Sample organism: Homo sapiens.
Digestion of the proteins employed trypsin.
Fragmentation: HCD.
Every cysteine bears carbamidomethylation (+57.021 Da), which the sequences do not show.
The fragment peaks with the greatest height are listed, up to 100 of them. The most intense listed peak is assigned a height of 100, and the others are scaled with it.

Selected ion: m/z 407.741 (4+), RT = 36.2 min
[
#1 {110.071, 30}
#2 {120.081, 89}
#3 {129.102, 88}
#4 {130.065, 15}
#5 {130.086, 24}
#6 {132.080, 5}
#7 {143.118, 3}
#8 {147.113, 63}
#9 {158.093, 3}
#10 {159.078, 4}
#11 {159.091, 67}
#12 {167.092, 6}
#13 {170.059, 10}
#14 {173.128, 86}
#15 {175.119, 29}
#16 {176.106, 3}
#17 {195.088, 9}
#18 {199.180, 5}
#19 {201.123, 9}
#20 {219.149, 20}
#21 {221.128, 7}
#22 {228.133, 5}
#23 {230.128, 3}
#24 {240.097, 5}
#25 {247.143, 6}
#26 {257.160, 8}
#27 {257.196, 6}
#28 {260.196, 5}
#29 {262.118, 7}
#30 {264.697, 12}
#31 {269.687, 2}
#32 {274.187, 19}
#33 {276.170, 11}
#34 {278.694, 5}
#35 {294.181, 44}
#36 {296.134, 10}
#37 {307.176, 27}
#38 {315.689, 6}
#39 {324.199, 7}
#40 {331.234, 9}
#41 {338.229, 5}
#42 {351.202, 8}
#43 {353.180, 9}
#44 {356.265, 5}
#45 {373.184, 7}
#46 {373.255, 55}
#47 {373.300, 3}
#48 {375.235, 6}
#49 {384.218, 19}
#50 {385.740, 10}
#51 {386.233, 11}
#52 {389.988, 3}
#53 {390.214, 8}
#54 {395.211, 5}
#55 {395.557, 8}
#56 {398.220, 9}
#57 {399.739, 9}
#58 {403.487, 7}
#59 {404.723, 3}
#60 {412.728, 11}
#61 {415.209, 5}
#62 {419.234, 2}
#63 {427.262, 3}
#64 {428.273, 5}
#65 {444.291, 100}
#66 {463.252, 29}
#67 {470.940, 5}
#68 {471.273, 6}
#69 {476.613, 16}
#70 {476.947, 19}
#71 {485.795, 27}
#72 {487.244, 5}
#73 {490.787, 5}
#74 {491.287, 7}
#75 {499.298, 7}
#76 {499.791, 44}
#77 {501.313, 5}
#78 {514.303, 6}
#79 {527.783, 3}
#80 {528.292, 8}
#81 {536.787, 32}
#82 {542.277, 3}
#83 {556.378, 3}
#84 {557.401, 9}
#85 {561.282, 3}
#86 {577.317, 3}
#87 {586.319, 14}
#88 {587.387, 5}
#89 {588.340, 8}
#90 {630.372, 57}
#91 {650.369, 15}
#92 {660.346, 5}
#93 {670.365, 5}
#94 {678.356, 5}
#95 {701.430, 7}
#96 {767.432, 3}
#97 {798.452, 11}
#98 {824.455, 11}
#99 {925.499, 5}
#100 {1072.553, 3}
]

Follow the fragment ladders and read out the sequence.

Precursor m/z = 407.741, charge = 4+, neutral mass = 1626.935 Da.

The y series is read from the C-terminus and starts from water plus a proton (19.018):
y1 175.119: +156.101 = R
y2 274.187: +99.068 = V
y3 373.255: +99.068 = V
y4 444.291: +71.036 = A
y5 630.372: +186.081 = W
y6 767.432: +137.060 = H
y7 824.455: +57.023 = G
y8 925.499: +101.044 = T
y9 1072.553: +147.054 = F
The last y ion falls 555.39 short of MH+, which corresponds to residues not identified by this step

b ions, from the N-terminus, starting at a proton (1.007):
b2 201.123: +200.116 = a gap (could be L/I + S, or T + V, in either order)
b 556.378: +355.255 = residues not identified by this step

These steps get as far as [200.116][355.255]FTGHWAVVR, leaving the gaps open.

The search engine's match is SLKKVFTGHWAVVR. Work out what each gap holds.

The gap of 200.116 is SL, calculated 200.116.
The gap of 355.255 is KKV, calculated 355.258.
Its calculated mass is 1626.936 Da, and the precursor gives 1626.935.

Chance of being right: 99%
Peaks accounted for:
ion	m/z
H immonium	110.07
F immonium	120.08
y(1)-NH3	158.09
TG internal	159.08
W immonium	159.09
GH-CO internal	167.09
a(2)	173.13
y(1)	175.12
GH internal	195.09
b(2)	201.12
VF-CO internal	219.15
VF internal	247.14
y(2)-NH3	257.16
KK internal	257.20
b(5)-H2O(2+)	269.69
y(2)	274.19
b(5)(2+)	278.69
TGH internal	296.13
y(5)-NH3(2+)	307.18
y(5)(2+)	315.69
KKV internal	356.27
y(3)	373.26
KVF internal	375.24
y(6)(2+)	384.22
b(10)(3+)	395.56
precursor-NH3(4+)	403.49
y(7)(2+)	412.73
b(11)(3+)	419.23
y(4)-NH3	427.26
y(4)	444.29
y(8)(2+)	463.25
y(12)(3+)	476.61
y(12)(3+) M+1	476.95
b(9)-H2O(2+)	490.79
b(9)(2+)	499.79
y(13)(3+)	514.30
y(9)-H2O(2+)	527.78
y(9)(2+)	536.79
b(5)	556.38
y(10)-H2O(2+)	577.32
y(10)(2+)	586.32
y(5)	630.37
y(11)(2+)	650.37
y(6)	767.43
y(7)	824.46
y(8)	925.50
y(9)	1072.55